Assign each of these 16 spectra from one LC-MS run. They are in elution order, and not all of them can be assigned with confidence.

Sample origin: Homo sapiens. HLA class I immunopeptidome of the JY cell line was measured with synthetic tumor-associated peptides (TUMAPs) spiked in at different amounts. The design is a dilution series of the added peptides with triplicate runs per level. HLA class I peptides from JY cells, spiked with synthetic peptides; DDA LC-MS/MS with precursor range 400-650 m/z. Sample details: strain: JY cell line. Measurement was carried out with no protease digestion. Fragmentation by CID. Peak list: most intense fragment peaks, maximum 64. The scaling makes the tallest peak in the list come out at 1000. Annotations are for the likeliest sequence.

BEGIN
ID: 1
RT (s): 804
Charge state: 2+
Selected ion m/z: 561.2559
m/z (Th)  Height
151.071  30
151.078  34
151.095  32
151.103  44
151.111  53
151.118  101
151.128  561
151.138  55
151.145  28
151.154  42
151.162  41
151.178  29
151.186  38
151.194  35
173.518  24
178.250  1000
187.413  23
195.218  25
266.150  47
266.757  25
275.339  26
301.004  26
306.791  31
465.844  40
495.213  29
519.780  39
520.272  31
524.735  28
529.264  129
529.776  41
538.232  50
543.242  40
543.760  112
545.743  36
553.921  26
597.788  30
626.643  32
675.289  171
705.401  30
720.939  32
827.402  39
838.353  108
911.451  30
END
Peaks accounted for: 538.232 (y4); 675.289 (y5); 838.353 (y6); 827.402 (b7); 266.150 (b3-H2O)
Proposed peptides:
1. SPVYHSREM[Oxidation] 90%

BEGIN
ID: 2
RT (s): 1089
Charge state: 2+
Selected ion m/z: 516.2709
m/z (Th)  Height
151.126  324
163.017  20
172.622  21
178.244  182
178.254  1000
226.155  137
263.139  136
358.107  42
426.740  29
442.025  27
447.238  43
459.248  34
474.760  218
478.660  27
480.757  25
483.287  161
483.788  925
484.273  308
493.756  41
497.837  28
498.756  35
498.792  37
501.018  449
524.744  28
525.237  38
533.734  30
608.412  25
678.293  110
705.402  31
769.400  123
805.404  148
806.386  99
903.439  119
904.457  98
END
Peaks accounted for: 263.139 (y2); 678.293 (y6); 806.386 (y7); 903.439 (y8); 226.155 (b2); 769.400 (b7); 705.402 (b7-CH4SO); 484.273 (prec-CH4SO++)
Proposed peptides:
1. KPKPGNM[Oxidation]PF 90%

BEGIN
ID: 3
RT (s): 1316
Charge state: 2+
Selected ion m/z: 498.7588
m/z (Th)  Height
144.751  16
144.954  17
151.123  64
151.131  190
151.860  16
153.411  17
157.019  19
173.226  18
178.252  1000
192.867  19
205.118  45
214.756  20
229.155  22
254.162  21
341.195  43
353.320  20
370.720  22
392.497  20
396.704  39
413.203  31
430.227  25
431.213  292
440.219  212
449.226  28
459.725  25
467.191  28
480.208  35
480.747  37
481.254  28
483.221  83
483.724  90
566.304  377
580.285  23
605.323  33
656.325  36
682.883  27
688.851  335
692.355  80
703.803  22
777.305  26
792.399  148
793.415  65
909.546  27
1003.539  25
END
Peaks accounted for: 205.118 (y2); 431.213 (y4); 656.325 (y6); 341.195 (b3); 566.304 (b5); 792.399 (b7); 396.704 (b7++); 440.219 (b8++); 413.203 (y4-H2O)
Proposed peptides:
1. SPRPQPESV 98%

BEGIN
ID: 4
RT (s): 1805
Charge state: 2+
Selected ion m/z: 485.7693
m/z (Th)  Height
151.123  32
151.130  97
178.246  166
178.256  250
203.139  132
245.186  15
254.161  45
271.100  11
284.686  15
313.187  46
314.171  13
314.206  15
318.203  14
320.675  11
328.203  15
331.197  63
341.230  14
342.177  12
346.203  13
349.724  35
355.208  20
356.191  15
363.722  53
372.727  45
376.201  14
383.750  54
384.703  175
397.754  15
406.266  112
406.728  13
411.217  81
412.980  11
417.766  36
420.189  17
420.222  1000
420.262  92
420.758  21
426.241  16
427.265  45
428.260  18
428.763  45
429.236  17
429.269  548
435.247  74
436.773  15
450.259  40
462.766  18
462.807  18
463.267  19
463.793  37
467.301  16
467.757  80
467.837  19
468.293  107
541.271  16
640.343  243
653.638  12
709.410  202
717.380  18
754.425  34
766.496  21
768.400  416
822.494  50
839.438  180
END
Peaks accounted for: 203.139 (y2); 331.197 (y3); 717.380 (y7); 254.161 (b2); 355.208 (b3); 541.271 (b5); 640.343 (b6); 320.675 (b6++); 768.400 (b7); 384.703 (b7++); 839.438 (b8); 420.222 (b8++); 313.187 (y3-H2O); 314.171 (y3-NH3); 411.217 (b8-H2O++); 356.191 (int GVQA)
Proposed peptides:
1. RPTEGVQAL 99%

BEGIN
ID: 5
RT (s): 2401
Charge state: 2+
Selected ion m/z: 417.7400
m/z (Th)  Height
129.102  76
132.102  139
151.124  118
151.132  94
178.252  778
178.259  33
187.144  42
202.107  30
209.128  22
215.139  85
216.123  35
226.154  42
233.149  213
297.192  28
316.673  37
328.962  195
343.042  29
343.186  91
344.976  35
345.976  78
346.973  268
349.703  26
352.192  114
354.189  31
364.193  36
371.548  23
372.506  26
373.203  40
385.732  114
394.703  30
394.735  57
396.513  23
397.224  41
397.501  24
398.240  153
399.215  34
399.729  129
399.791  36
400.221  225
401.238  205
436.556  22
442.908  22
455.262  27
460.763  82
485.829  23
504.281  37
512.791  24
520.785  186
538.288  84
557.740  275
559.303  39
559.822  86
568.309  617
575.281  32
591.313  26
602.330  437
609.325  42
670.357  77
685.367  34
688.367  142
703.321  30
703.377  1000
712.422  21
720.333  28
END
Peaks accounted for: 132.102 (y1); 233.149 (y2); 538.288 (y5); 609.325 (y6); 226.154 (b2); 297.192 (b3); 398.240 (b4); 455.262 (b5); 602.330 (b6); 703.377 (b7); 352.192 (b7++); 215.139 (y2-H2O); 591.313 (y6-H2O); 688.367 (y7-H2O); 209.128 (b2-NH3); 685.367 (b7-H2O); 343.186 (b7-H2O++); 575.281 (int PATGFT)
Proposed peptides:
1. KPATGFTL 99%

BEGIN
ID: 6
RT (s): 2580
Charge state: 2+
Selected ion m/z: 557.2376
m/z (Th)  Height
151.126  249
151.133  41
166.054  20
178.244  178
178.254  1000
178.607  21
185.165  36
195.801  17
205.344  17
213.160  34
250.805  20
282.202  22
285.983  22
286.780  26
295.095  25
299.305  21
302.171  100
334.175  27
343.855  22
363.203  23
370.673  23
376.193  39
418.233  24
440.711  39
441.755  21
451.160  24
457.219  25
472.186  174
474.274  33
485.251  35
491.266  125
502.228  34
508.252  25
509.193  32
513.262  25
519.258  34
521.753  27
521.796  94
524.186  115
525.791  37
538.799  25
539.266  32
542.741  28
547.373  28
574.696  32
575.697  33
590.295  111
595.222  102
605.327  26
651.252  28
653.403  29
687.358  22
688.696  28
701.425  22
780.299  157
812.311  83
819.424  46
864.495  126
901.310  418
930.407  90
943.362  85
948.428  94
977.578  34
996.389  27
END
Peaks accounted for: 166.054 (y1); 295.095 (y2); 780.299 (y6); 943.362 (y7); 472.186 (y7++); 334.175 (b3); 948.428 (b8); 930.407 (b8-H2O)
Proposed peptides:
1. GLYNYAHEM[Oxidation] 65%
2. GLYNAYHEM[Oxidation] 25%
Two adjacent residues could be the other way round.

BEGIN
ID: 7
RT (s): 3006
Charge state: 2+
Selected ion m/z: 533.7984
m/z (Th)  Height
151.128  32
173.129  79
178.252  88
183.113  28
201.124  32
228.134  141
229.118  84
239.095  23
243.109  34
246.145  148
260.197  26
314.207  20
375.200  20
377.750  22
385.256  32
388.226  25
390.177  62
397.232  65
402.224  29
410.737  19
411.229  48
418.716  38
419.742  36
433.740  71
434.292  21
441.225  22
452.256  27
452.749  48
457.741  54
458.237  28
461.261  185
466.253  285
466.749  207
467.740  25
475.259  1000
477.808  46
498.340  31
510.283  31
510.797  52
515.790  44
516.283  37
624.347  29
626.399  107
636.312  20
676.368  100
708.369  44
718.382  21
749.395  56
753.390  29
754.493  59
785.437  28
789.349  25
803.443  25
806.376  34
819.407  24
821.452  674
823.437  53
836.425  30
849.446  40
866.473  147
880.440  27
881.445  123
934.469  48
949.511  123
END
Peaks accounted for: 246.145 (y2); 624.347 (y5); 753.390 (y6); 866.473 (y7); 433.740 (y7++); 201.124 (b2); 314.207 (b3); 708.369 (b6); 821.452 (b7); 411.229 (b7++); 949.511 (b8); 475.259 (b8++); 228.134 (y2-H2O); 229.118 (y2-NH3); 849.446 (y7-NH3); 183.113 (b2-H2O); 803.443 (b7-H2O); 402.224 (b7-H2O++); 466.253 (b8-H2O++); 466.749 (b8-NH3++); 173.129 (a2)
Proposed peptides:
1. SILEHQIQV 99%

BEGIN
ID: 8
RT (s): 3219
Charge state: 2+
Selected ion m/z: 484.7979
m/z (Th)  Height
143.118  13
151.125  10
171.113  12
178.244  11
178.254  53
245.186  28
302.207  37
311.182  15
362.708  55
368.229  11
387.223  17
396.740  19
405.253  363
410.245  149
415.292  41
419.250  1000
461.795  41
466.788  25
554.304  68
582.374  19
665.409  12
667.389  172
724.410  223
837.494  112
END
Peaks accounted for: 245.186 (y2); 302.207 (y3); 415.292 (y4); 311.182 (b3); 554.304 (b6); 667.389 (b7); 724.410 (b8); 362.708 (b8++); 837.494 (b9); 419.250 (b9++); 410.245 (b9-H2O++); 143.118 (int LG-CO); 171.113 (int LG)
Proposed peptides:
1. GPRTAALGLL 99%

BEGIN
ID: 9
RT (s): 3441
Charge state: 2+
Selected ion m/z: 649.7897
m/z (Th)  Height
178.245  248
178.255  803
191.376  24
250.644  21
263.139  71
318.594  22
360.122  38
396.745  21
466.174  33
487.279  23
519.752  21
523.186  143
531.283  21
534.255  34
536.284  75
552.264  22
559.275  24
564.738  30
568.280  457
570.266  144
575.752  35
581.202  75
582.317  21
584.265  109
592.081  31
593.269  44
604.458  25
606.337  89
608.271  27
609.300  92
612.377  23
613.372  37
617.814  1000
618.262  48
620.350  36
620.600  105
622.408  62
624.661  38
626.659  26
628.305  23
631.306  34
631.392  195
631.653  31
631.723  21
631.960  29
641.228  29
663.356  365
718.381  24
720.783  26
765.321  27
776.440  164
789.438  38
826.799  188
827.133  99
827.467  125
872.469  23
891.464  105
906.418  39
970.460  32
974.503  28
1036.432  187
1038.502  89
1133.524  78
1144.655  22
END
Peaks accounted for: 466.174 (y3); 581.202 (y4); 765.321 (y6); 564.738 (y9++); 534.255 (b5); 718.381 (b7); 970.460 (b9); 1133.524 (b10)
Proposed peptides:
1. GLYEAIADHYM[Oxidation] 90%
Apparently also in the isolation window: YPM[Oxidation]DLGGRNFL, charge 2, m/z 649.81; its peaks: 523.186 (b4); 606.337 (y5); 663.356 (y6); 776.440 (y7); 891.464 (y8); 906.418 (b8); 1038.502 (y9)

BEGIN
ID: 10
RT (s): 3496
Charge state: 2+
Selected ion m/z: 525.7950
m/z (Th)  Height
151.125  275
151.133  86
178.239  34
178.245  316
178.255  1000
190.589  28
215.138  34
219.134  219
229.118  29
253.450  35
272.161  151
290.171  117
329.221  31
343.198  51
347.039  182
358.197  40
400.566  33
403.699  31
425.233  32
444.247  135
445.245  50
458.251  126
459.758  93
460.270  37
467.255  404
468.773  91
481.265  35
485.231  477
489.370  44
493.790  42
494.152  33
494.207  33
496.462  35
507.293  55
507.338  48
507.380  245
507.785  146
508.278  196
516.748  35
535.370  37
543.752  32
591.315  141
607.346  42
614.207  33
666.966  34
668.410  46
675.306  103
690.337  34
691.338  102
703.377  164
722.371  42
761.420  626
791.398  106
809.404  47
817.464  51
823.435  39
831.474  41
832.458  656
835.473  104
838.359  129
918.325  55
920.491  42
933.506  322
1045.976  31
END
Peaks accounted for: 219.134 (y2); 290.171 (y3); 607.346 (y6); 722.371 (y7); 809.404 (y8); 329.221 (b3); 444.247 (b4); 591.315 (b5); 761.420 (b7); 832.458 (b8); 933.506 (b9); 467.255 (b9++); 272.161 (y3-H2O); 791.398 (y8-H2O); 458.251 (b9-H2O++); 343.198 (int GLAT)
Proposed peptides:
1. KISDFGLATV 99%

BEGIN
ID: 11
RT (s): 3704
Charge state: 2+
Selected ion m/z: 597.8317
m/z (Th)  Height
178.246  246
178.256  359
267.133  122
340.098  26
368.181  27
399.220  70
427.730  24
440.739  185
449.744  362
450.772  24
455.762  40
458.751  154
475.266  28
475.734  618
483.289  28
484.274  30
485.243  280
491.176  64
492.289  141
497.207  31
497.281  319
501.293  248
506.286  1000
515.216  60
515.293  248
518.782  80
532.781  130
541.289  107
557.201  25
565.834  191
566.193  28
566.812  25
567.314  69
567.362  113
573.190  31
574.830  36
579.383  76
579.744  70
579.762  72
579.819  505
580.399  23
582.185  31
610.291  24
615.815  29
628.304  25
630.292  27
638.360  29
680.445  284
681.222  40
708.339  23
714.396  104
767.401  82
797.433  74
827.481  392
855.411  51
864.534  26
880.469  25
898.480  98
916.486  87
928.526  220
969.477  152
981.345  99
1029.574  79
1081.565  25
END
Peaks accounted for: 267.133 (y2); 368.181 (y3); 515.216 (y4); 628.304 (y5); 1081.565 (y9); 541.289 (y9++); 567.362 (b5); 680.445 (b6); 827.481 (b7); 928.526 (b8); 1029.574 (b9); 515.293 (b9++); 497.207 (y4-H2O); 610.291 (y5-H2O); 532.781 (y9-NH3++); 864.534 (b8-CH4SO); 455.762 (b8-H2O++); 506.286 (b9-H2O++); 565.834 (prec-CH4SO++); 714.396 (int PRSILM[Oxidation])
Proposed peptides:
1. IPRSILM[Oxidation]TTF 99%

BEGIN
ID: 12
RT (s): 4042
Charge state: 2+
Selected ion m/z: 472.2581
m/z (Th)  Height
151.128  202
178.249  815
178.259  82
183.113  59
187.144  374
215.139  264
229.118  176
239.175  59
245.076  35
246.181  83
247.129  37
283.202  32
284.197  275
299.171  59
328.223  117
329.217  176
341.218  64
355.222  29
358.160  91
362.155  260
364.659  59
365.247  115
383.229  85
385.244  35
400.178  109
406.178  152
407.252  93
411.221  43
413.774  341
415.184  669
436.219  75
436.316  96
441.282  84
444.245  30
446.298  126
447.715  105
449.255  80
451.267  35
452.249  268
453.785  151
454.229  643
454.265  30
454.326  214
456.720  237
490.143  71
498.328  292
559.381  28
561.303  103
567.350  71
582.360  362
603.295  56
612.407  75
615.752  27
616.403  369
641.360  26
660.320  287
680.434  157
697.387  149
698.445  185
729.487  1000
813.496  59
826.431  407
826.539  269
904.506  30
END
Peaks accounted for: 247.129 (y2); 362.155 (y3); 603.295 (y5); 660.320 (y6); 284.197 (b3); 341.218 (b4); 582.360 (b6); 697.387 (b7); 826.431 (b8); 229.118 (y2-H2O); 451.267 (b5-H2O); 452.249 (b5-NH3); 299.171 (int IGQ); 358.160 (int LDE)
Proposed peptides:
1. GLIGQLDEV 99%
Apparently also in the isolation window: TLIGLSIKV, charge 2, m/z 472.31; its peaks: 215.139 (b2); 246.181 (y2); 328.223 (b3); 385.244 (b4); 446.298 (y4); 498.328 (b5); 559.381 (y5); 616.403 (y6); 698.445 (b7); 729.487 (y7); 826.539 (b8)

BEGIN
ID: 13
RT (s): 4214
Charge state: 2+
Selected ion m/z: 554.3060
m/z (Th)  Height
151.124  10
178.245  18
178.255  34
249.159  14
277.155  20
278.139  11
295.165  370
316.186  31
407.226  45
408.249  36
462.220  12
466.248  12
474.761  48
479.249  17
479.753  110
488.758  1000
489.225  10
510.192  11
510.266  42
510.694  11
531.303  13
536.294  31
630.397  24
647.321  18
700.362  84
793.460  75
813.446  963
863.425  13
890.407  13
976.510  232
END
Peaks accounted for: 295.165 (y2); 408.249 (y3); 700.362 (b6); 813.446 (b7); 407.226 (b7++); 976.510 (b8); 488.758 (b8++); 277.155 (y2-H2O); 479.753 (b8-H2O++)
Proposed peptides:
1. RLDDSLLYL 90%
Apparently also in the isolation window: KLLQFYPSL, charge 2, m/z 554.82; its peaks: 316.186 (y3); 479.249 (y4); 630.397 (b5); 793.460 (b6)

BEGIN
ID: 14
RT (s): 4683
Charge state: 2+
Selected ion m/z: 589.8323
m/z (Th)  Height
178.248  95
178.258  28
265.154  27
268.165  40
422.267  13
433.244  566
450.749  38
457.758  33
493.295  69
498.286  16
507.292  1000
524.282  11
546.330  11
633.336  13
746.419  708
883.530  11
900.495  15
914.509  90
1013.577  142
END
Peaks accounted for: 265.154 (y2); 433.244 (y4); 546.330 (y5); 633.336 (b5); 746.419 (b6); 914.509 (b8); 457.758 (b8++); 1013.577 (b9); 507.292 (b9++); 498.286 (b9-H2O++); 268.165 (int PAV)
Proposed peptides:
1. RLSEFIPAVF 90%

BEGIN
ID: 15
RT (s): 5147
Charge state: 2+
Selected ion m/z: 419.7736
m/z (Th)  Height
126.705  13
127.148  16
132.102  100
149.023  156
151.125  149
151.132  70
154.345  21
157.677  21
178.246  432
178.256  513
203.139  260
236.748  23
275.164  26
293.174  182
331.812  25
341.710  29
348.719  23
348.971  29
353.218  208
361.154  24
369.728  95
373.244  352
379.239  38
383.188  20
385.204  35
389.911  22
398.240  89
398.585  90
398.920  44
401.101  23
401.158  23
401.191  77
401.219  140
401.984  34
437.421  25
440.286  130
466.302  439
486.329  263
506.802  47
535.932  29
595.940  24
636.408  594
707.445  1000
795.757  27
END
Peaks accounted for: 132.102 (y1); 203.139 (y2); 373.244 (y4); 486.329 (y5); 353.218 (b4); 466.302 (b5); 636.408 (b7); 707.445 (b8)
Proposed peptides:
1. APALLGLAL 98%

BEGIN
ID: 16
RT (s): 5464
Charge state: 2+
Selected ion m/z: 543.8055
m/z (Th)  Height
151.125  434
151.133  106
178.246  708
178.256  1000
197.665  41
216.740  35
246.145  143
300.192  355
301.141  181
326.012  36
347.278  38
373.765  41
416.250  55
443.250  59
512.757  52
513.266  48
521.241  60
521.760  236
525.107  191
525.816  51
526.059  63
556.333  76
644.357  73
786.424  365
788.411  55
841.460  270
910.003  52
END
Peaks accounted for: 246.145 (y2); 416.250 (y4); 644.357 (y6); 443.250 (b4); 556.333 (b5); 841.460 (b8); 513.266 (y5-H2O)
Proposed peptides:
1. SLLELDGINL 90%